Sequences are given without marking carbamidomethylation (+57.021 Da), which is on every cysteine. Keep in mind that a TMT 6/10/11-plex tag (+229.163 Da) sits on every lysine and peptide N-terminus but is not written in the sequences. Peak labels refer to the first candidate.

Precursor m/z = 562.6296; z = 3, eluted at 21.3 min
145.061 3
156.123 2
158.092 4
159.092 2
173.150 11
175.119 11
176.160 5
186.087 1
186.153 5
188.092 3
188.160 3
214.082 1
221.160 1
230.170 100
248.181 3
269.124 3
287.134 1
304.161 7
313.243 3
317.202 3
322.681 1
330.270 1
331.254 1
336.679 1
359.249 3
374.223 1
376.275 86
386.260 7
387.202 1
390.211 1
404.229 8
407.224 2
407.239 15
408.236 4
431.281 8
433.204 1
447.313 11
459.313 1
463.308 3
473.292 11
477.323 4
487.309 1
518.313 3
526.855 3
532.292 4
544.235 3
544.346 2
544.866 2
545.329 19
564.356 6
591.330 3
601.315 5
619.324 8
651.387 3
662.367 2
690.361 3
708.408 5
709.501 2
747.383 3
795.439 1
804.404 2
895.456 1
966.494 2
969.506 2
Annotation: 376.275 y1 +K, 477.323 y2 +T, 564.356 y3 +S, 651.387 y4 +S, 708.408 y5 +G, 795.439 y6 +S, 374.223 b2 +GS, 532.292 b4 +TG, 619.324 b5 +S, 690.361 b6 +A, 747.383 b7 +G, 804.404 b8 +G, 359.249 y1-NH3, 459.313 y2-H2O, 601.315 b5-H2O, 591.330 a5, 662.367 a6, 186.087 AGG internal, 230.170 tag ion
ID: GSTGSAGGSSGSSTK 99%
Chemical formula: C61[13C]8H118N18[15N]2O28; Bond coverage: 12 of 14; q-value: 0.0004; Measured neutral mass: 1684.867 Da; Residues whose order the peaks leave open: G1-S2, T3-G4

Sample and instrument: Organism of origin: Mus musculus. Sample conditions: material: liver. Digestion enzyme: trypsin. Measurements were performed with Q Exactive HF as the instrument.